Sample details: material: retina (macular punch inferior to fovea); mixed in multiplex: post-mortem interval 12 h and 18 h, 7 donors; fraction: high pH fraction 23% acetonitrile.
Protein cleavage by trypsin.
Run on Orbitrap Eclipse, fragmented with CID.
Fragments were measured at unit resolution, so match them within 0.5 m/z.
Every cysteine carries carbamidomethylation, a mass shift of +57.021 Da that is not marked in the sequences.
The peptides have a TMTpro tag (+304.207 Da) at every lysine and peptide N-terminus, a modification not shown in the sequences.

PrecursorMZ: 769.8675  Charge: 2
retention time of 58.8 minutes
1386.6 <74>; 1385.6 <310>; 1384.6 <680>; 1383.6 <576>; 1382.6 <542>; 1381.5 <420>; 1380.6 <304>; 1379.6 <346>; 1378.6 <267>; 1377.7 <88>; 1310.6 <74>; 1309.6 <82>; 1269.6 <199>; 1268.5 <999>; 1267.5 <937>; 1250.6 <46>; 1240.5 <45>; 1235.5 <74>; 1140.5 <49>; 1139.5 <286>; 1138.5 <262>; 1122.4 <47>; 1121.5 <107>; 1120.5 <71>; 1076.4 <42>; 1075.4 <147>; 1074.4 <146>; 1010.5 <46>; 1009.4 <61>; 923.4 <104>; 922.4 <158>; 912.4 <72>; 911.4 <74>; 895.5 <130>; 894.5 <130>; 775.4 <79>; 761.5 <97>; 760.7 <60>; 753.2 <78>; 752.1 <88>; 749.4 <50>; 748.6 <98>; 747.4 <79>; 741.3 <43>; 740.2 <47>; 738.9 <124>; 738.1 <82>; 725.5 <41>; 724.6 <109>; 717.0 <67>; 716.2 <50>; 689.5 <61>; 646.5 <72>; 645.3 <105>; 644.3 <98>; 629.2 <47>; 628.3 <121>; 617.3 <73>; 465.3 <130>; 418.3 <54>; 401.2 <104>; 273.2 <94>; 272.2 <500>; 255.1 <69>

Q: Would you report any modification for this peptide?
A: Modifications to report: none.

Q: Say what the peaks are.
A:
* 1267.5 = b7
* 272.2 = y2
* 1138.5 = b6
* 922.4 = b4
* 1074.4 = y8
* 465.3 = b1
* 628.3 = b2
* 401.2 = y3
* 923.4 = b4 isotope
* 775.4 = b3
* 911.4 = y7
* 617.3 = y5
* 1120.5 = b6-H2O
* 255.1 = y2-NH3
* 1009.4 = b5
* 760.7 = parent-H2O(2+)
* 629.2 = b2 isotope
* 1010.5 = b5 isotope

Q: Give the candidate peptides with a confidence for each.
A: CYFFSEEPR [0.99]

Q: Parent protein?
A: C-type lectin domain family 2 member L (CLEC2L, P0C7M8), residues 111 to 119.

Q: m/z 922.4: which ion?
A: The ion b4 gives the peak at m/z 922.4; it corresponds to the first 4 residues (CYFF), charge 1+.

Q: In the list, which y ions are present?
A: y2, y3, y5, y7 and y8.

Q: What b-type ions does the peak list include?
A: b1, b2, b3, b4, b5, b6 and b7.